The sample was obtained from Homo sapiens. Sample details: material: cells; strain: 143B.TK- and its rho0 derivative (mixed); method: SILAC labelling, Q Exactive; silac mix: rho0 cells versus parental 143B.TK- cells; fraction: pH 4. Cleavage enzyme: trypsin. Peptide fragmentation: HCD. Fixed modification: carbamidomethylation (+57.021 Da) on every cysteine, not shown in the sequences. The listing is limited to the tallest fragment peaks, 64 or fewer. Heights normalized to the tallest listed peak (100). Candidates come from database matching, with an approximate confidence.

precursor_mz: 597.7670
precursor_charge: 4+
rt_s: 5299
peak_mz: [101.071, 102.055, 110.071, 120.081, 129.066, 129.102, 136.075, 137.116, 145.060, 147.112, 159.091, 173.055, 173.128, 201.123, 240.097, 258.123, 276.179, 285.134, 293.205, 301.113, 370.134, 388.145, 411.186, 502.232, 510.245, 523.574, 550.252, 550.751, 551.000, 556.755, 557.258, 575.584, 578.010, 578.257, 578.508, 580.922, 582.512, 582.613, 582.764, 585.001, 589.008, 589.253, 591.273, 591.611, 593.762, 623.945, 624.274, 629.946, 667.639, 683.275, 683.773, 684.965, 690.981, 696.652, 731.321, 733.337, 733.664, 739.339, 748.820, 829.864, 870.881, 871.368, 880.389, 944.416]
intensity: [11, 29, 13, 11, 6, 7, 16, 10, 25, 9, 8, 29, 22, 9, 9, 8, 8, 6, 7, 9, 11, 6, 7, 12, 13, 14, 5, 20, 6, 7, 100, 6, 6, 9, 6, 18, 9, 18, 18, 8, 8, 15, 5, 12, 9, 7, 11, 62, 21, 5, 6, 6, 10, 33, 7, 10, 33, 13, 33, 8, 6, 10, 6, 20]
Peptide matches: {"[+43.0058]-EQSIFGDHRDEEEETHMKK": 0.90}
PTMs: carbamylation on the N-terminus
Monoisotopic mass: 2387.0448 Da
Intensity explained: 53%
Protein match: Drebrin (DBN1, Q16643)
Protein positions: 253-271
Protein's organism: Homo sapiens
Order not shown by the fragments: G6-D7, H8-R9, D10-K18
Peaks accounted for: b9++ at 557.258, y15+++ at 629.946, y17+++ at 696.652, b1+ at 173.055, imm. E at 102.055, a1+ at 145.060, internal-SI-CO at 173.128, y16+++ at 667.639, y15++ at 944.416, y14+++ at 580.922, y12+++ at 523.574, imm. H at 110.071, y18+++ at 739.339, imm. Q at 101.071, b3-H2O+ at 370.134, imm. F at 120.081, internal-SI at 201.123, b2+ at 301.113, y1+ at 147.112, y1-H2O+ at 129.102, y14++ at 870.881, b3+ at 388.145